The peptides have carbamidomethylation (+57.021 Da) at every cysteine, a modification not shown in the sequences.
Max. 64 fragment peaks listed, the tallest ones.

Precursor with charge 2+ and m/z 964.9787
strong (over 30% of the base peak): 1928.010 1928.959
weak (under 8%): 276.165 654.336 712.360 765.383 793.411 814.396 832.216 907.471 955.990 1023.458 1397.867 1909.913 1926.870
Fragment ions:
765.383 → y7
1023.458 → y9 +EE
955.990 → precursor-H2O++
1928.959 → precursor
Match: SEFKLTTVEEFEAATAR
Probability correct: 60%
Alternatives: other, 40%

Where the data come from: Proteolysis: trypsin.